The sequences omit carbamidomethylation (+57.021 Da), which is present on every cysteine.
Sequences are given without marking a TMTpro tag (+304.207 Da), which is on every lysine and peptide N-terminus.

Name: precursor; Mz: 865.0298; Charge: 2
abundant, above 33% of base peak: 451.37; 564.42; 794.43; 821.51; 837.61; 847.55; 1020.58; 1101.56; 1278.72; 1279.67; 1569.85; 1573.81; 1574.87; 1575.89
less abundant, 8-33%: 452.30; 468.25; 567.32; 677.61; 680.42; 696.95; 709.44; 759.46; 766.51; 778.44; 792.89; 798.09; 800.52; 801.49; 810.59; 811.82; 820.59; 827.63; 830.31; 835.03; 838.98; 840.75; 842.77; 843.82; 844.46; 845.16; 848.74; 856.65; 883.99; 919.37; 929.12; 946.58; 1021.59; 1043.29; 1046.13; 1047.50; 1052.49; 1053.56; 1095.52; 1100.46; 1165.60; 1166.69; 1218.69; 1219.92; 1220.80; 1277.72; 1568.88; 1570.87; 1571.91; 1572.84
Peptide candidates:
1. FGSITNQLLK 99%
PTMs: only the fixed ones
Calculated monoisotopic mass: 1728.0431 Da
Mass error: +1.1 ppm
Organism: Homo sapiens
Neutral mass: 1728.045 Da
Order taken from the database: N6-Q7
Interpreted peaks: 451.37 (y1); 564.42 (y2); 677.61 (y3); 1020.58 (y6); 567.32 (y7(2+)); 1220.80 (y8); 1277.72 (y9); 452.30 (b1); 709.44 (b4); 810.59 (b5); 1052.49 (b7); 1165.60 (b8); 1278.72 (b9); 1021.59 (y6 M+1); 1053.56 (b7 M+1); 1279.67 (b9 M+1)

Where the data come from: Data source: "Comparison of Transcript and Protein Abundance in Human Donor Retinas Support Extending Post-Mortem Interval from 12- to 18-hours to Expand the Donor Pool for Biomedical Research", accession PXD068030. Sample from Homo sapiens. Protease for the digest: trypsin. Instrument and fragmentation method: Orbitrap Eclipse, CID. Fragment masses are of low resolution, good to about 0.5 m/z.